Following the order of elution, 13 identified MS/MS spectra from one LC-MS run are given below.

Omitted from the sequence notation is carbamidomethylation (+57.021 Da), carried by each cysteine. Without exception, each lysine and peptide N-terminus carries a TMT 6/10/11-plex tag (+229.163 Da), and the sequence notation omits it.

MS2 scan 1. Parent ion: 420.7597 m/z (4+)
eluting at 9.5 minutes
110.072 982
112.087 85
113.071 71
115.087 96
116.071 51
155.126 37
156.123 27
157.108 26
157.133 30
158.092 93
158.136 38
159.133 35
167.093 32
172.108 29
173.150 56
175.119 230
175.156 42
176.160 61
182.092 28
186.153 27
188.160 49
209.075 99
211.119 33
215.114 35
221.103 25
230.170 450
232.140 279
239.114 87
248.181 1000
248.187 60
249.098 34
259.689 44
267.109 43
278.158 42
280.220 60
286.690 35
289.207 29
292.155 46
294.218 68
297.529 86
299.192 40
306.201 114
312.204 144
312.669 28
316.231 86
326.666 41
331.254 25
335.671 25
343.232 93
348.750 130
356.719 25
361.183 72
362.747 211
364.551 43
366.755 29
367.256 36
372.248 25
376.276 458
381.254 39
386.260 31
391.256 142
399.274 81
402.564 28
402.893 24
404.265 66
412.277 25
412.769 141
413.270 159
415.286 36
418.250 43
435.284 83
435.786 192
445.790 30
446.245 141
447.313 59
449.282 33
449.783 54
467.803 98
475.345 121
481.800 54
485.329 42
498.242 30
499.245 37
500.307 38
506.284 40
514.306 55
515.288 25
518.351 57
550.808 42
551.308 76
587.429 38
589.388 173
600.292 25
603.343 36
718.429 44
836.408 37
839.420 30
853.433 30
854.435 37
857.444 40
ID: KHTHENVK (99%)
Mods: only the fixed ones
Precursor mass error: +0.6 ppm
From protein: Cordon-bleu protein-like 1 (COBLL1, Q53SF7)
Peak identities: 376.276 is y1+, 475.345 is y2+, 589.388 is y3+, 718.429 is y4+, 587.429 is b1+, 294.218 is b1++, 362.747 is b2++, 413.270 is b3++, 481.800 is b4++, 364.551 is b5+++, 603.343 is b6++, 402.564 is b6+++, 404.265 is b3-H2O++, 110.072 is Imm-H, 230.170 is tag ion

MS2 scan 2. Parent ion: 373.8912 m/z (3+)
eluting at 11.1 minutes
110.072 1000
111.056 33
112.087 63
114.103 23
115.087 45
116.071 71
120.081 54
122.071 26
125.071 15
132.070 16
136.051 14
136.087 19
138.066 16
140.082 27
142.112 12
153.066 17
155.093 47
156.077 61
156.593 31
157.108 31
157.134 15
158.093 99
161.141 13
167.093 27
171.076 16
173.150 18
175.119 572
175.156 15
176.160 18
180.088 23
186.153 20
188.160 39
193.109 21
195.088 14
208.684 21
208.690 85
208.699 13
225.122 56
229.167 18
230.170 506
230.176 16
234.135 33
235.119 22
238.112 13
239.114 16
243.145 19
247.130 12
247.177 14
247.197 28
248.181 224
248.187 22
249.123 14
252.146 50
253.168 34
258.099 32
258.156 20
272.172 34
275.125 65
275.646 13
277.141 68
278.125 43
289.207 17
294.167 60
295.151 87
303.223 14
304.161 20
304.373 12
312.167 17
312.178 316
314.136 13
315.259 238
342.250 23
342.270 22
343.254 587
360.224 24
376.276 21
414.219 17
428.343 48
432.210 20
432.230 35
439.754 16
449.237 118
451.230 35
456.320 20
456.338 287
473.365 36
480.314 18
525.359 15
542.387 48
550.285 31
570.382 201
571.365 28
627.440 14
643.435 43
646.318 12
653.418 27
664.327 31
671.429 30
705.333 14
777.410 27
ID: LLNTHHR (99%)
Mods: only the fixed ones
Precursor mass error: +0.5 ppm
From protein: Stromal cell-derived factor 2-like protein 1 (SDF2L1, Q9HCN8)
Peak identities: 175.119 is y1+, 312.178 is y2+, 156.593 is y2++, 449.237 is y3+, 225.122 is y3++, 550.285 is y4+, 275.646 is y4++, 664.327 is y5+, 777.410 is y6+, 343.254 is b1+, 456.338 is b2+, 570.382 is b3+, 671.429 is b4+, 157.108 is y1-H2O+, 158.093 is y1-NH3+, 294.167 is y2-H2O+, 295.151 is y2-NH3+, 432.210 is y3-NH3+, 646.318 is y5-H2O+, 653.418 is b4-H2O+, 315.259 is a1+, 428.343 is a2+, 542.387 is a3+, 643.435 is a4+, 239.114 is internal-TH, 247.130 is internal-HH-CO, 275.125 is internal-HH, 110.072 is Imm-H, 112.087 is Imm-R-NH3, 230.170 is tag ion

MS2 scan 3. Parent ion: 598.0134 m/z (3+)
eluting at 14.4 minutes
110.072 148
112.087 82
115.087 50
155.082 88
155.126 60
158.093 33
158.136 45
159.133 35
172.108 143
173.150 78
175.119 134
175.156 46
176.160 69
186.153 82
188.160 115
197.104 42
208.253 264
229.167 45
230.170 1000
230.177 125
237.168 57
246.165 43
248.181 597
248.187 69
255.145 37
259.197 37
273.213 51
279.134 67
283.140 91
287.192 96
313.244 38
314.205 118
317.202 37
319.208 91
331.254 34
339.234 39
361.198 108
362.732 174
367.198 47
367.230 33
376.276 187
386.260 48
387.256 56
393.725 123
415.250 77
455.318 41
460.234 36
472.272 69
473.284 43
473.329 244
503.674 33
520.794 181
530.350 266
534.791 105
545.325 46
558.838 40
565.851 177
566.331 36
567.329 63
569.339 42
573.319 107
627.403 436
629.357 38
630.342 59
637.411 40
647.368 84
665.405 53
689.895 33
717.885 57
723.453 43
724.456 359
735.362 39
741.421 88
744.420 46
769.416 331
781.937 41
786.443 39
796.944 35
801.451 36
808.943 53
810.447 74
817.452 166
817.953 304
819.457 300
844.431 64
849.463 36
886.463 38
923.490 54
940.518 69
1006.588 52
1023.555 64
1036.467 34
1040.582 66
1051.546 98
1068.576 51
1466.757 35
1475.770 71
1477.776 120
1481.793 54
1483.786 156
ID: GQGTGRPGQPPGPK (99%)
Mods: only the fixed ones
Precursor mass error: +1.5 ppm
From protein: Helicase SRCAP (SRCAP, Q6ZRS2)
Peak identities: 376.276 is y1+, 473.329 is y2+, 237.168 is y2++, 530.350 is y3+, 627.403 is y4+, 314.205 is y4++, 724.456 is y5+, 362.732 is y5++, 1006.588 is y8+, 287.192 is b1+, 415.250 is b2+, 472.272 is b3+, 573.319 is b4+, 630.342 is b5+, 786.443 is b6+, 393.725 is b6++, 940.518 is b8+, 1068.576 is b9+, 534.791 is b9++, 455.318 is y2-H2O+, 744.420 is y13-H2O++, 769.416 is b6-NH3+, 923.490 is b8-NH3+, 1051.546 is b9-NH3+, 259.197 is a1+, 387.256 is a2+, 545.325 is a4+, 1040.582 is a9+, 283.140 is internal-PGQ, 112.087 is Imm-R-NH3, 230.170 is tag ion

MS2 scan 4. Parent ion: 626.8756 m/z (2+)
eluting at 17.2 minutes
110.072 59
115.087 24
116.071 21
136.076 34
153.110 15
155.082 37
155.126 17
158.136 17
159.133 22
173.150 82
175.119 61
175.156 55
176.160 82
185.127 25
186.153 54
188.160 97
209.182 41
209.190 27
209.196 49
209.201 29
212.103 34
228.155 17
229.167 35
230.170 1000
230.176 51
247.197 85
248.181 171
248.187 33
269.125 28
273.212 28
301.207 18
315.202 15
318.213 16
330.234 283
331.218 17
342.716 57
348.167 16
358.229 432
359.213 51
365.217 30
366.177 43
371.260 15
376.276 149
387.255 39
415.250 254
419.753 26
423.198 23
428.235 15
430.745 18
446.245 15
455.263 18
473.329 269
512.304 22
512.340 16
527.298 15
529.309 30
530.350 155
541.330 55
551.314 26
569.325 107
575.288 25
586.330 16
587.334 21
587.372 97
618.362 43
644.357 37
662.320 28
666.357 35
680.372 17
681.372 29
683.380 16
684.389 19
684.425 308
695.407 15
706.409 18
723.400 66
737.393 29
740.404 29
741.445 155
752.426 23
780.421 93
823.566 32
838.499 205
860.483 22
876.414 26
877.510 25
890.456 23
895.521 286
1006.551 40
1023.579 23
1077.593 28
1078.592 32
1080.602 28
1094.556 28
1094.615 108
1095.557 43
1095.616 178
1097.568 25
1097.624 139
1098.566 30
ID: QGPGPGGPK (99%)
Mods: only the fixed ones
Precursor mass error: +2.0 ppm
From protein: Splicing factor, proline- and glutamine-rich (SFPQ, P23246)
Peak identities: 376.276 is y1+, 473.329 is y2+, 530.350 is y3+, 587.372 is y4+, 684.425 is y5+, 342.716 is y5++, 741.445 is y6+, 838.499 is y7+, 419.753 is y7++, 895.521 is y8+, 358.229 is b1+, 415.250 is b2+, 512.304 is b3+, 569.325 is b4+, 723.400 is b6+, 780.421 is b7+, 512.340 is y3-H2O+, 551.314 is b4-H2O+, 330.234 is a1+, 387.255 is a2+, 541.330 is a4+, 695.407 is a6+, 752.426 is a7+, 618.362 is precursor-NH3++, 155.082 is internal-GP, 212.103 is internal-GPG, 269.125 is internal-GPGG, 366.177 is internal-PGPGG, 230.170 is tag ion

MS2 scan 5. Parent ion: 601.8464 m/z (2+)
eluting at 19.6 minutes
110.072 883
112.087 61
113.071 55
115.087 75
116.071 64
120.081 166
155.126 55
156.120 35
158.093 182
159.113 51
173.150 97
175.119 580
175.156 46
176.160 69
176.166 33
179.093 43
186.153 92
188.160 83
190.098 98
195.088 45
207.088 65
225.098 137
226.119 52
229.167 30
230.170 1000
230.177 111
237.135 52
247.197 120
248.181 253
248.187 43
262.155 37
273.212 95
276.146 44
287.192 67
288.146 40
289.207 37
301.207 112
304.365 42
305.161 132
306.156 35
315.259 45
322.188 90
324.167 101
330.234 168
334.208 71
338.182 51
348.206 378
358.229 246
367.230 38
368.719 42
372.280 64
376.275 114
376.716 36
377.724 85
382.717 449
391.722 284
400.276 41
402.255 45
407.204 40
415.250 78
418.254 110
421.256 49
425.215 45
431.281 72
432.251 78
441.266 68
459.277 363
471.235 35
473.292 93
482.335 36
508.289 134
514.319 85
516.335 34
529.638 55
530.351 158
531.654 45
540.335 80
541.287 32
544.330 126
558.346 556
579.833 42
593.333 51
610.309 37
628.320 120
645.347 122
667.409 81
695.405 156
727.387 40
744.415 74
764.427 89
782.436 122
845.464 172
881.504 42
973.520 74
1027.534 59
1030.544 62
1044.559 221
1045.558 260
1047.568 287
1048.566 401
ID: QTVHSVFR (99%)
Mods: only the fixed ones
Precursor mass error: +1.0 ppm
From protein: ATP-binding cassette sub-family D member 3 (ABCD3, P28288)
Peak identities: 175.119 is y1+, 322.188 is y2+, 421.256 is y3+, 508.289 is y4+, 645.347 is y5+, 744.415 is y6+, 845.464 is y7+, 358.229 is b1+, 459.277 is b2+, 558.346 is b3+, 695.405 is b4+, 348.206 is b4++, 782.436 is b5+, 391.722 is b5++, 881.504 is b6+, 158.093 is y1-NH3+, 305.161 is y2-NH3+, 628.320 is y5-NH3+, 727.387 is y6-NH3+, 441.266 is b2-H2O+, 540.335 is b3-H2O+, 764.427 is b5-H2O+, 382.717 is b5-H2O++, 432.251 is b6-H2O++, 330.234 is a1+, 431.281 is a2+, 530.351 is a3+, 667.409 is a4+, 593.333 is precursor-NH3++, 207.088 is internal-HS-H2O, 225.098 is internal-HS, 237.135 is internal-VH, 306.156 is internal-VHS-H2O, 324.167 is internal-VHS, 338.182 is internal-TVH, 425.215 is internal-TVHS, 471.235 is internal-HSVF, 110.072 is Imm-H, 112.087 is Imm-R-NH3, 120.081 is Imm-F, 230.170 is tag ion

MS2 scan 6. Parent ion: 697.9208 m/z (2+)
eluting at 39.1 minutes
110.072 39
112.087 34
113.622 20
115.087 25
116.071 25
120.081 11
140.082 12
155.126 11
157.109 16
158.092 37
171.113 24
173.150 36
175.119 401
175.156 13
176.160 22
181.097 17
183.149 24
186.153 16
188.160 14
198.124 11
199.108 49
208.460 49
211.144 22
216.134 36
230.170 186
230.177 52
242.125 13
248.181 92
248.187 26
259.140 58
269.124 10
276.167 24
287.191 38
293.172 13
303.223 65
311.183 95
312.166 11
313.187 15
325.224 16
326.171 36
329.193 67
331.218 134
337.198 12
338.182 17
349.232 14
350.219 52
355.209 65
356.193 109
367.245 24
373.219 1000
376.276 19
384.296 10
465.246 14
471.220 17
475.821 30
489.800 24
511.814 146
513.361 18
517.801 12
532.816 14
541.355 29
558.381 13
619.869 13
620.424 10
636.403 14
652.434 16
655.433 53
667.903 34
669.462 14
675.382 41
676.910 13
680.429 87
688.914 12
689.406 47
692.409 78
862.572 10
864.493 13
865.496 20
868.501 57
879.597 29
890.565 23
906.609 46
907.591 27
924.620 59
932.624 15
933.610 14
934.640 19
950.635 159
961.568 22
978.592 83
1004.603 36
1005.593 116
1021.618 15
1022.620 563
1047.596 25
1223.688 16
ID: TPLRPLDPTR (99%)
Mods: only the fixed ones
Precursor mass error: +1.9 ppm
From protein: Eukaryotic translation initiation factor 4 gamma 1 (EIF4G1, Q04637)
Peak identities: 175.119 is y1+, 276.167 is y2+, 373.219 is y3+, 532.816 is y9++, 331.218 is b1+, 541.355 is b3+, 907.591 is b6+, 1022.620 is b7+, 511.814 is b7++, 157.109 is y1-H2O+, 158.092 is y1-NH3+, 259.140 is y2-NH3+, 355.209 is y3-H2O+, 356.193 is y3-NH3+, 471.220 is y4-NH3+, 1047.596 is y9-NH3+, 680.429 is b4-NH3+, 890.565 is b6-NH3+, 1004.603 is b7-H2O+, 1005.593 is b7-NH3+, 303.223 is a1+, 513.361 is a3+, 879.597 is a6+, 688.914 is precursor-H2O++, 689.406 is precursor-NH3++, 171.113 is internal-PT-CO, 181.097 is internal-PT-H2O, 183.149 is internal-PL-CO, 199.108 is internal-PT, 211.144 is internal-PL, 326.171 is internal-PLD, 367.245 is internal-PLR, 692.409 is internal-PLRPLD, 112.087 is Imm-R-NH3, 230.170 is tag ion

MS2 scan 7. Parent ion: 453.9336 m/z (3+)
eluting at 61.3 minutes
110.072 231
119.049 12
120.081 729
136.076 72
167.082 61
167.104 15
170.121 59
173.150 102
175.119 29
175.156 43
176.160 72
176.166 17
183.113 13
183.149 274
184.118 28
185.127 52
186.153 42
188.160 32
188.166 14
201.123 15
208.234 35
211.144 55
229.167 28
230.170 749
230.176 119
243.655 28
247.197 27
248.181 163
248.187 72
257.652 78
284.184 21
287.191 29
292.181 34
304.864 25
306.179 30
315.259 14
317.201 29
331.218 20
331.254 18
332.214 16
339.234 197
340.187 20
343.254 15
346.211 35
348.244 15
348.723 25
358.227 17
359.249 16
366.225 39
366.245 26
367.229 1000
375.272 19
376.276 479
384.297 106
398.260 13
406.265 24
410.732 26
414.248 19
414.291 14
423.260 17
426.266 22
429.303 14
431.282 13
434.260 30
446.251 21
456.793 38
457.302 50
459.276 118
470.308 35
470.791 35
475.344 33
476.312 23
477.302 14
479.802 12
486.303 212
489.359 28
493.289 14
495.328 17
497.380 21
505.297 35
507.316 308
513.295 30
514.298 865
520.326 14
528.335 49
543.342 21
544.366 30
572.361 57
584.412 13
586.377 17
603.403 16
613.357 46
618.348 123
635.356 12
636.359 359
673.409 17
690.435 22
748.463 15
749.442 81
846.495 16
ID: HFPIEMK (99%)
Mods: only the fixed ones
Precursor mass error: +0.3 ppm
From protein: Exonuclease 3'-5' domain-containing protein 2 (EXD2, Q9NVH0)
Peak identities: 376.276 is y1+, 507.316 is y2+, 636.359 is y3+, 749.442 is y4+, 846.495 is y5+, 367.229 is b1+, 184.118 is b1++, 514.298 is b2+, 257.652 is b2++, 306.179 is b3++, 359.249 is y1-NH3+, 618.348 is y3-H2O+, 339.234 is a1+, 486.303 is a2+, 183.149 is internal-PI-CO, 211.144 is internal-PI, 340.187 is internal-PIE, 110.072 is Imm-H, 120.081 is Imm-F, 230.170 is tag ion

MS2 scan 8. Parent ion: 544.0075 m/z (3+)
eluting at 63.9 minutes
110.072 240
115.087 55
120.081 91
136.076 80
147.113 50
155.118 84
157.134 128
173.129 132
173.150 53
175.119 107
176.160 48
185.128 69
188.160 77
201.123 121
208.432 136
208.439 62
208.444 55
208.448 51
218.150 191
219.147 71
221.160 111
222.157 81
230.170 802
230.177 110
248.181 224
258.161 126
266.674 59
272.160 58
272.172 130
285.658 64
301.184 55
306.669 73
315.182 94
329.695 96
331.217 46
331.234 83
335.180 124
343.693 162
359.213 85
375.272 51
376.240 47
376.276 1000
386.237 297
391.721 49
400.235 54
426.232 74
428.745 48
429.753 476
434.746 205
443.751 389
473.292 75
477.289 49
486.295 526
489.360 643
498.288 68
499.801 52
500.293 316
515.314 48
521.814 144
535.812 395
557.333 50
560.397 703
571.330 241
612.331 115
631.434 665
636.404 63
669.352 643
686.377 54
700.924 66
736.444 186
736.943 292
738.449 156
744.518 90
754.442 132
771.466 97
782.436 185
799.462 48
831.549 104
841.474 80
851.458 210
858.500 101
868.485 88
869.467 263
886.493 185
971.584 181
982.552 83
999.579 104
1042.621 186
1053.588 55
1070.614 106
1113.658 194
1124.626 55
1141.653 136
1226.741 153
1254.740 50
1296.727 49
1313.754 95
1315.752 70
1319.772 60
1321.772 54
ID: ERNGLSLAALK (99%)
Mods: only the fixed ones
Precursor mass error: +1.7 ppm
From protein: Histone H1.5 (H1-5, P16401)
Peak identities: 376.276 is y1+, 489.360 is y2+, 560.397 is y3+, 631.434 is y4+, 744.518 is y5+, 831.549 is y6+, 636.404 is y10++, 359.213 is b1+, 515.314 is b2+, 258.161 is b2++, 315.182 is b3++, 686.377 is b4+, 343.693 is b4++, 799.462 is b5+, 400.235 is b5++, 886.493 is b6+, 443.751 is b6++, 999.579 is b7+, 500.293 is b7++, 1070.614 is b8+, 535.812 is b8++, 1141.653 is b9+, 571.330 is b9++, 1254.740 is b10+, 498.288 is b2-NH3+, 612.331 is b3-NH3+, 306.669 is b3-NH3++, 669.352 is b4-NH3+, 335.180 is b4-NH3++, 782.436 is b5-NH3+, 391.721 is b5-NH3++, 868.485 is b6-H2O+, 869.467 is b6-NH3+, 434.746 is b6-H2O++, 982.552 is b7-NH3+, 1053.588 is b8-NH3+, 1124.626 is b9-NH3+, 331.217 is a1+, 771.466 is a5+, 858.500 is a6+, 971.584 is a7+, 1042.621 is a8+, 1113.658 is a9+, 1226.741 is a10+, 157.134 is internal-LA-CO, 173.129 is internal-LS-CO, 185.128 is internal-LA, 201.123 is internal-LS, 272.160 is internal-SLA, 230.170 is tag ion

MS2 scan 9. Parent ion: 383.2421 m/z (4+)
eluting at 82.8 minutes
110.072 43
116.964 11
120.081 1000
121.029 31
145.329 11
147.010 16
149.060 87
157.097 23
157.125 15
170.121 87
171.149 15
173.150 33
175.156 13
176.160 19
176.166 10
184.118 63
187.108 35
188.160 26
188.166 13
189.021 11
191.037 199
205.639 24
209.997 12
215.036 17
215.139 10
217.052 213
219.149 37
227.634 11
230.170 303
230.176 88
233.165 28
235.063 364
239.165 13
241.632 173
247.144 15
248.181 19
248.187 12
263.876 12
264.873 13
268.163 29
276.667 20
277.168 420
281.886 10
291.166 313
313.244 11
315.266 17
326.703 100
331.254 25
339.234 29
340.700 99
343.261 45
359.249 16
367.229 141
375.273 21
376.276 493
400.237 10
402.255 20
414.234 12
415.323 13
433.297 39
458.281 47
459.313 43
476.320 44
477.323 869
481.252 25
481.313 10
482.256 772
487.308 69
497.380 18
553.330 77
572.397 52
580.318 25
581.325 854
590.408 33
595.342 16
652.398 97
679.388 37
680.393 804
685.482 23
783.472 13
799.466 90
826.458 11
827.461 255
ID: HDVVFLITK (99%)
Mods: only the fixed ones
Precursor mass error: +0.7 ppm
From protein: Clathrin heavy chain 1 (CLTC, Q00610)
Peak identities: 376.276 is y1+, 477.323 is y2+, 239.165 is y2++, 590.408 is y3+, 367.229 is b1+, 184.118 is b1++, 482.256 is b2+, 241.632 is b2++, 581.325 is b3+, 291.166 is b3++, 680.393 is b4+, 340.700 is b4++, 827.461 is b5+, 414.234 is b5++, 359.249 is y1-NH3+, 459.313 is y2-H2O+, 572.397 is y3-H2O+, 685.482 is y4-H2O+, 339.234 is a1+, 553.330 is a3+, 652.398 is a4+, 799.466 is a5+, 215.139 is internal-IT, 219.149 is internal-VF-CO, 247.144 is internal-VF, 110.072 is Imm-H, 120.081 is Imm-F, 230.170 is tag ion

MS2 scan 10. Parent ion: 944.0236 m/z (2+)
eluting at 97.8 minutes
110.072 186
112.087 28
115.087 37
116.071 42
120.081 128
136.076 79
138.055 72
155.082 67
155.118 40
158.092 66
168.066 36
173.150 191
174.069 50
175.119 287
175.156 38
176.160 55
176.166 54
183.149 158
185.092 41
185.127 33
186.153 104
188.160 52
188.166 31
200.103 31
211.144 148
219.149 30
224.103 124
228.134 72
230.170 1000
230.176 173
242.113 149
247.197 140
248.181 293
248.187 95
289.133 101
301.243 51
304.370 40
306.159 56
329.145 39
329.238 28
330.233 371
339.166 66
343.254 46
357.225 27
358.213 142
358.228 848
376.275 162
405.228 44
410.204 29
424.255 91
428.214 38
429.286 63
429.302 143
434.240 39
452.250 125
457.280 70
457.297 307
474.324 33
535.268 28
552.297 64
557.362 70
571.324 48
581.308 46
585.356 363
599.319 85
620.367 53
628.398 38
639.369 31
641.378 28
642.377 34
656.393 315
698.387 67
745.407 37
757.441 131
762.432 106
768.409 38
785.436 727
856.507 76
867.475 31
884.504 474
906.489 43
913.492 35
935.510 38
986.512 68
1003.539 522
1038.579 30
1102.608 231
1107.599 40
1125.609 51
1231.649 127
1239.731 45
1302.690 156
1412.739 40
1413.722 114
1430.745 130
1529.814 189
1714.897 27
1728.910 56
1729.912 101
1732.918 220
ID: QVQAEVPGSPIFVMR (99%)
Mods: only the fixed ones
Precursor mass error: +2.1 ppm
From protein: Acetyl-CoA carboxylase 1 (ACACA, Q13085)
Peak identities: 175.119 is y1+, 306.159 is y2+, 405.228 is y3+, 552.297 is y4+, 762.432 is y6+, 906.489 is y8+, 1003.539 is y9+, 1102.608 is y10+, 1231.649 is y11+, 1302.690 is y12+, 1430.745 is y13+, 1529.814 is y14+, 358.228 is b1+, 457.297 is b2+, 585.356 is b3+, 656.393 is b4+, 785.436 is b5+, 884.504 is b6+, 1038.579 is b8+, 1125.609 is b9+, 158.092 is y1-NH3+, 289.133 is y2-NH3+, 535.268 is y4-NH3+, 745.407 is y6-NH3+, 986.512 is y9-NH3+, 1412.739 is y13-H2O+, 1413.722 is y13-NH3+, 639.369 is b4-NH3+, 768.409 is b5-NH3+, 867.475 is b6-NH3+, 1107.599 is b9-H2O+, 330.233 is a1+, 429.302 is a2+, 557.362 is a3+, 628.398 is a4+, 757.441 is a5+, 856.507 is a6+, 935.510 is precursor-NH3++, 155.082 is internal-PG, 183.149 is internal-PI-CO, 185.092 is internal-SP, 200.103 is internal-QA, 211.144 is internal-PI, 224.103 is internal-PGS-H2O, 228.134 is internal-VQ, 242.113 is internal-PGS, 329.145 is internal-QAE, 339.166 is internal-PGSP, 358.213 is internal-PIF, 428.214 is internal-VQAE, 452.250 is internal-PGSPI, 457.280 is internal-PIFV, 599.319 is internal-PGSPIF, 112.087 is Imm-R-NH3, 120.081 is Imm-F, 230.170 is tag ion

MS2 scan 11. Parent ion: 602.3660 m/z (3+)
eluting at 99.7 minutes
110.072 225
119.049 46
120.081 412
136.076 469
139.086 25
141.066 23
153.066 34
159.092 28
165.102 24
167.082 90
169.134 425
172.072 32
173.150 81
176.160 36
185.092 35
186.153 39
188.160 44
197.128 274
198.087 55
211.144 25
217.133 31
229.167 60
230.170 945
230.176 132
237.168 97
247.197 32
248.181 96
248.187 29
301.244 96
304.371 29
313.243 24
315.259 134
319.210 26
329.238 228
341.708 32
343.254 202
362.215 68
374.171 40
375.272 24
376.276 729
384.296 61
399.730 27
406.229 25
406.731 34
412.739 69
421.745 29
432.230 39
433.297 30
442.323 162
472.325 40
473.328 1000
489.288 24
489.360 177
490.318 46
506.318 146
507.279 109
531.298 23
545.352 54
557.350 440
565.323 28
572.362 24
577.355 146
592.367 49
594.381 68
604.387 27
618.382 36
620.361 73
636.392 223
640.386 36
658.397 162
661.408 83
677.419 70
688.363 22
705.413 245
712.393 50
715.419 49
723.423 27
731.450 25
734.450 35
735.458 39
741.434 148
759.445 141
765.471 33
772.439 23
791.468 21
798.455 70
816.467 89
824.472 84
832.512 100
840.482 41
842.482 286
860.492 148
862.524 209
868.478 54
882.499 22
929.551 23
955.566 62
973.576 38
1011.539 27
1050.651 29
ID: VIDTTTLPVYPK (99%)
Mods: only the fixed ones
Precursor mass error: +0.5 ppm
From protein: Oxysterol-binding protein-related protein 10 (OSBPL10, Q9BXB5)
Peak identities: 376.276 is y1+, 473.328 is y2+, 237.168 is y2++, 636.392 is y3+, 735.458 is y4+, 832.512 is y5+, 329.238 is b1+, 442.323 is b2+, 557.350 is b3+, 658.397 is b4+, 759.445 is b5+, 860.492 is b6+, 973.576 is b7+, 618.382 is y3-H2O+, 640.386 is b4-H2O+, 741.434 is b5-H2O+, 842.482 is b6-H2O+, 955.566 is b7-H2O+, 301.244 is a1+, 731.450 is a5+, 169.134 is internal-PV-CO, 197.128 is internal-PV, 211.144 is internal-LP, 136.076 is Imm-Y, 230.170 is tag ion
Probable second peptide in the scan: LYAQYFQGDLK (3+, m/z 602.01): 489.360 is y2+, 506.318 is b2+, 577.355 is b3+, 604.387 is y3+, 661.408 is y4+, 705.413 is b4+, 868.478 is b5+

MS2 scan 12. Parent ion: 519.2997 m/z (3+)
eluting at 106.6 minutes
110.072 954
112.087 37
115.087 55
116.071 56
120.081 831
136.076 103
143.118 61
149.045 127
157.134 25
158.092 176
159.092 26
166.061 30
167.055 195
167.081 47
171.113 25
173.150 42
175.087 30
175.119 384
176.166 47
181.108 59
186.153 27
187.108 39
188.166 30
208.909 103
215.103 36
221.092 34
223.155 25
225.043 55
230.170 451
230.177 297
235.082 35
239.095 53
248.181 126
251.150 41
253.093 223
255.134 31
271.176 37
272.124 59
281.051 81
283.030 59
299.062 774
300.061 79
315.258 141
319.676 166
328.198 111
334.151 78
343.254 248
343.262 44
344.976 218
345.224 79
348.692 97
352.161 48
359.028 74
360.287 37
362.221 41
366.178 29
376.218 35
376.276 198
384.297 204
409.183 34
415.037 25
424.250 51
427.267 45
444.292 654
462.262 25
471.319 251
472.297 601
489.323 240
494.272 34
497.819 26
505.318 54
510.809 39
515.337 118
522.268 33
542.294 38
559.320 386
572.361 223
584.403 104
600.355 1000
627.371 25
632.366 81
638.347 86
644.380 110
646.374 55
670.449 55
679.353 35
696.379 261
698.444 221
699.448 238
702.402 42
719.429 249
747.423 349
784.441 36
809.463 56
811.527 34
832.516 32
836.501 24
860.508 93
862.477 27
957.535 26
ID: IEQFIHDVGLR (99%)
Mods: only the fixed ones
Precursor mass error: +3.3 ppm
From protein: Membrane-associated phosphatidylinositol transfer protein 1 (PITPNM1, O00562)
Peak identities: 175.119 is y1+, 345.224 is y3+, 444.292 is y4+, 559.320 is y5+, 696.379 is y6+, 348.692 is y6++, 809.463 is y7+, 343.254 is b1+, 472.297 is b2+, 600.355 is b3+, 747.423 is b4+, 860.508 is b5+, 158.092 is y1-NH3+, 271.176 is y2-NH3+, 328.198 is y3-NH3+, 427.267 is y4-NH3+, 542.294 is y5-NH3+, 679.353 is y6-NH3+, 315.258 is a1+, 572.361 is a3+, 719.429 is a4+, 832.516 is a5+, 143.118 is internal-GL-CO, 171.113 is internal-GL, 187.108 is internal-DV-CO, 215.103 is internal-DV, 223.155 is internal-IH-CO, 251.150 is internal-IH, 253.093 is internal-HD, 272.124 is internal-DVG, 352.161 is internal-HDV, 366.178 is internal-IHD, 409.183 is internal-HDVG, 110.072 is Imm-H, 112.087 is Imm-R-NH3, 120.081 is Imm-F, 230.170 is tag ion

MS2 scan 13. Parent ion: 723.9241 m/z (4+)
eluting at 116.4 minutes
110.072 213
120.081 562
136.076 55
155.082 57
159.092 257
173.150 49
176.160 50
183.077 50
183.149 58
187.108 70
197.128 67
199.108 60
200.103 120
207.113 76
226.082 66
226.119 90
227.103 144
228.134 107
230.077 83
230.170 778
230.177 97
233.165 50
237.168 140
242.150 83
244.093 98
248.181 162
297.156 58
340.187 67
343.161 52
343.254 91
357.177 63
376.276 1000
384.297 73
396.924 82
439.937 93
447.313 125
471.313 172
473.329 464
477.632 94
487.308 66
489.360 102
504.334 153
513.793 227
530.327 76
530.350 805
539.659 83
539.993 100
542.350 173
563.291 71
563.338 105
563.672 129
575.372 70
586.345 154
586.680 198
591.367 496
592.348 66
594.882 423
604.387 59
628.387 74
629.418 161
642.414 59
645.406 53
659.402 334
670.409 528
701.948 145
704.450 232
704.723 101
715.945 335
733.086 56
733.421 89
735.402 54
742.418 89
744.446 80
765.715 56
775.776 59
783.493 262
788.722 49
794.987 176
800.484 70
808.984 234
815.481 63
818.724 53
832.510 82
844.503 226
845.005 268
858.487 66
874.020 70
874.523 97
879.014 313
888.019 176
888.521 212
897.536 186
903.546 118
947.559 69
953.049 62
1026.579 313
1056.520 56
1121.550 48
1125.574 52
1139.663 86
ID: KKEDELWASFLNDVGPK (99%)
Mods: only the fixed ones
Precursor mass error: +3.6 ppm
From protein: Craniofacial development protein 1 (CFDP1, Q9UEE9)
Peak identities: 376.276 is y1+, 473.329 is y2+, 237.168 is y2++, 530.350 is y3+, 629.418 is y4+, 744.446 is y5+, 858.487 is y6+, 594.882 is b4++, 396.924 is b4+++, 659.402 is b5++, 439.937 is b5+++, 715.945 is b6++, 477.632 is b6+++, 808.984 is b7++, 539.659 is b7+++, 844.503 is b8++, 563.338 is b8+++, 888.019 is b9++, 592.348 is b9+++, 879.014 is b9-H2O++, 155.082 is internal-GP, 228.134 is internal-LN, 230.077 is internal-ND, 343.161 is internal-LND, 487.308 is internal-KE, 120.081 is Imm-F, 159.092 is Imm-W, 230.170 is tag ion, 539.993 is b7+++ 13C, 563.672 is b8+++ 13C, 845.005 is b8++ 13C, 888.521 is b9++ 13C

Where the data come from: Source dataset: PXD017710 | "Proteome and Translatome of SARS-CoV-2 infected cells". Species of origin: Homo sapiens. Methanol/chloroform precipitation, urea lysis, LysC/trypsin digestion, C18 SepPak desalting, TMT labelling, pooling, high-pH reversed-phase fractionation (8 fractions); Q Exactive HF. Sample details: run type: fraction series; material: cells; fraction: 6. Enzymatic digestion was performed using trypsin. Which instrument and fragmentation? Q Exactive HF and HCD.